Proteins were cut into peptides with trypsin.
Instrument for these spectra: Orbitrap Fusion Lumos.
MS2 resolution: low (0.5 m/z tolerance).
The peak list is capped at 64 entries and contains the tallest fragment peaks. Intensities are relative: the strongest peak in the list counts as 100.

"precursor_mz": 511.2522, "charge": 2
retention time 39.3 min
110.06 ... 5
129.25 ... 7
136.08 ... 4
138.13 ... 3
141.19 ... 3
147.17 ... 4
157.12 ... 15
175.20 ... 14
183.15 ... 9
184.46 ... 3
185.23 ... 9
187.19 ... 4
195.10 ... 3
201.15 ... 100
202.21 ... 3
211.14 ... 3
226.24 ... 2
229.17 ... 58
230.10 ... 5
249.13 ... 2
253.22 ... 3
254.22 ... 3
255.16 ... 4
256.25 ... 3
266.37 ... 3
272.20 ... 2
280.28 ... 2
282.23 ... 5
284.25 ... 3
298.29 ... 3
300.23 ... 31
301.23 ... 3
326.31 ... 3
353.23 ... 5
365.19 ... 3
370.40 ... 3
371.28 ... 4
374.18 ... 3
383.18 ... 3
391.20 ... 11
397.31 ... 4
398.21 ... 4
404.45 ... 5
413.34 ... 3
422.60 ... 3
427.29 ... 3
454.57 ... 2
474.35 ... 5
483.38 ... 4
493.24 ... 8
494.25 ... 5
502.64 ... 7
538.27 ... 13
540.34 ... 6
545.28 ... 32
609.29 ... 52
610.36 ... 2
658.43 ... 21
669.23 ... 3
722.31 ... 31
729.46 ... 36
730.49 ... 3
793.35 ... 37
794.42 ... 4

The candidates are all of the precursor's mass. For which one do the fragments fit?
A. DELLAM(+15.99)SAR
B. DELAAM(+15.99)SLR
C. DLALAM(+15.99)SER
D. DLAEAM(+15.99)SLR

C

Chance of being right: 99%
Fragment ions: y1-H2O at 157.12 | y1 at 175.20 | a2 at 201.15 | b2-H2O at 211.14 | b2 at 229.17 | a3 at 272.20 | b3-H2O at 282.23 | b3 at 300.23 | y3-NH3 at 374.18 | y3 at 391.20 | b4 at 413.34 | y4 at 538.27 | y5 at 609.29 | y5 13C at 610.36 | y6 at 722.31 | y7 at 793.35 | y7 13C at 794.42